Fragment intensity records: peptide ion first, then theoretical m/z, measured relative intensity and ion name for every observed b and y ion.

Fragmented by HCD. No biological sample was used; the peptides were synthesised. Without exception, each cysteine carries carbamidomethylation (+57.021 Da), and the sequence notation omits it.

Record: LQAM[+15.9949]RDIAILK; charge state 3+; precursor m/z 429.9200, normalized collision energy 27
147.113 19 y1
187.144 1 y3^2+
242.150 16 b2
260.197 17 y2
313.187 1 b3
366.179 2 b6^2+
373.281 3 y3
414.769 2 y7^2+
422.721 2 b7^2+
444.318 5 y4
458.239 4 b8^2+
460.222 1 b4
488.286 5 y8^2+
523.805 100 y9^2+
557.402 4 y5
587.834 64 y10^2+
672.429 1 y6
731.350 1 b6
828.530 1 y7
844.435 1 b7
915.472 9 b8
975.566 1 y8
1028.556 4 b9
1046.603 1 y9

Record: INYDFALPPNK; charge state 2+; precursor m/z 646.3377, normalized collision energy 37
147.113 7 y1
228.134 19 b2
261.156 5 y2
358.208 18 y3
455.261 100 y4
506.225 2 b4
568.345 7 y5
639.382 3 y6
724.330 2 b6
786.451 6 y7
901.478 3 y8
1064.541 3 y9

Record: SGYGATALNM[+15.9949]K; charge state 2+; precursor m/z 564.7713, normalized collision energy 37
145.061 26 b2
147.113 14 y1
294.148 63 y2
308.124 23 b3
347.184 3 y6^2+
365.146 18 b4
408.191 100 y3
436.183 7 b5
521.275 51 y4
537.230 1 b6
592.312 48 y5
693.360 56 y6
721.352 1 b8
764.397 22 y7
821.419 67 y8
984.482 3 y9
1041.503 1 y10

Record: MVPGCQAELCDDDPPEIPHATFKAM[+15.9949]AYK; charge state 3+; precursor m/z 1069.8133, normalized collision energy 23
231.116 5 b2
640.826 13 y11^2+
697.368 6 y12^2+
810.416 2 y14^2+
858.943 100 y15^2+
873.359 2 b8
916.456 2 y16^2+
973.969 2 y17^2+
975.497 2 y8
986.443 2 b9
1031.483 2 y18^2+
1046.534 2 y9
1111.498 5 y19^2+
1168.040 5 y20^2+
1232.562 3 y21^2+
1268.080 3 y22^2+
1280.646 8 y11
1489.162 9 y26^2+
1491.555 3 b13
1716.878 4 y15

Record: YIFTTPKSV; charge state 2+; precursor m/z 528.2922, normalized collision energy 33
118.086 9 y1
205.118 7 y2
277.155 39 b2
333.213 11 y3
430.266 100 y4
531.314 22 y5
632.361 17 y6
779.430 81 y7
892.514 9 y8

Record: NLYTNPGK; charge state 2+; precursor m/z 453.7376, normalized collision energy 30
147.113 7 y1
204.134 5 y2
228.134 20 b2
301.187 83 y3
340.174 1 y6^2+
391.198 7 b3
415.230 17 y4
516.278 39 y5
679.341 100 y6
792.425 6 y7

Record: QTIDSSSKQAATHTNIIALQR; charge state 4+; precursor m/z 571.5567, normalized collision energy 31
175.119 31 y1
230.114 5 b2
303.178 7 y2
416.262 14 y3
487.299 100 y4
533.312 14 y9^2+
580.323 7 y16^3+
600.383 62 y5
609.334 21 y17^3+
647.676 44 y18^3+
654.873 14 y12^2+
685.371 30 y19^3+
713.467 13 y6
718.902 6 y13^2+
728.855 19 b14^2+
827.510 27 y7
928.557 29 y8

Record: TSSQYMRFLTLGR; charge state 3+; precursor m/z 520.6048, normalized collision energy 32
175.119 9 y1
189.087 12 b2
232.140 3 y2
345.224 4 y3
431.767 3 y7^2+
446.272 11 y4
497.287 12 y8^2+
559.356 3 y5
578.818 38 y9^2+
642.848 29 y10^2+
686.364 100 y11^2+
706.425 4 y6
729.880 45 y12^2+
1001.451 1 b8

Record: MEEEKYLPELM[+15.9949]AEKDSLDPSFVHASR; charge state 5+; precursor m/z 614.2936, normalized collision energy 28
175.119 3 y1
235.627 11 y4^2+
261.090 23 b2
262.151 3 y2
285.161 5 y5^2+
300.828 2 y8^3+
333.188 9 y3
339.170 1 y9^3+
358.696 5 y6^2+
390.133 3 b3
402.212 3 y7^2+
405.671 2 b6^2+
444.218 1 y12^3+
450.738 100 y8^2+
462.213 5 b7^2+
470.247 26 y4
486.916 2 y13^3+
508.251 9 y9^2+
510.739 2 b8^2+
519.176 3 b4
529.930 1 y14^3+
553.609 4 y15^3+
564.793 2 y10^2+
569.315 15 y5
575.260 4 b9^2+
602.621 8 y16^3+
608.309 6 y11^2+
640.316 11 y17^3+
647.271 5 b5
665.823 7 y12^2+
683.330 7 y18^3+
715.681 67 y19^3+
729.870 3 y13^2+
753.376 6 y20^3+
794.392 3 y14^2+
803.416 5 y7
810.334 20 b6
829.910 5 y15^2+
850.428 2 y22^3+
900.469 15 y8
903.428 3 y16^2+
923.418 13 b7
959.970 2 y17^2+
1015.496 3 y9
1020.471 2 b8
1073.018 1 y19^2+
1084.492 2 b18^2+
1149.513 2 b9

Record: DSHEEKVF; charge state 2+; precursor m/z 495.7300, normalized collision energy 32
166.086 92 y1
203.066 3 b2
265.155 38 y2
340.125 35 b3
363.656 14 b6^2+
393.250 6 y3
394.701 100 y6^2+
413.190 48 b7^2+
438.217 34 y7^2+
469.168 51 b4
522.292 13 y4
598.210 63 b5
651.335 26 y5
726.305 64 b6
788.394 13 y6
825.374 24 b7